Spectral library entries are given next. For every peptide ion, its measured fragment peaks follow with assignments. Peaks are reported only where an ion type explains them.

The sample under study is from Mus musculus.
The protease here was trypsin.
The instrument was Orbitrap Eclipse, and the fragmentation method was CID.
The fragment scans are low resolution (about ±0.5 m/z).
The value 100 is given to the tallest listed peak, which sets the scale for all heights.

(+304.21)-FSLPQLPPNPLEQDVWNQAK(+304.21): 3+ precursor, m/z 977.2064
```
[424.27, 5] (a_1)
[451.42, 29] (y_1)
[522.39, 22] (y_2)
[539.45, 6] (b_2)
[624.56, 5] (a_3)
[634.46, 8] (b_3-H2O)
[650.35, 14] (y_3)
[652.48, 44] (b_3)
[653.35, 10] (b_3 iso1)
[764.52, 21] (y_4)
[765.42, 9] (y_4 iso1)
[816.69, 25] (y_11 2+)
[873.54, 12] (y_12 2+)
[877.56, 27] (b_5)
[878.59, 15] (b_5 iso1)
[922.20, 13] (y_13 2+)
[933.55, 5] (y_5-NH3)
[950.62, 32] (y_5)
[951.56, 21] (y_5 iso1)
[990.61, 100] (b_6 or b_15 2+)
[1027.05, 7] (y_15 2+)
[1049.64, 14] (y_6)
[1050.50, 5] (y_6 iso1)
[1084.06, 12] (b_16 2+)
[1131.66, 18] (b_17-H2O 2+)
[1139.96, 78] (y_17 2+)
[1164.80, 9] (y_7)
[1240.56, 73] (b_19 2+)
[1292.70, 8] (y_8)
[1298.71, 15] (b_9)
[1299.55, 6] (b_9 iso1)
[1421.79, 8] (y_9)
[1631.82, 6] (y_11)
[1632.78, 6] (y_11 iso1)
```
Confidence in the match: confident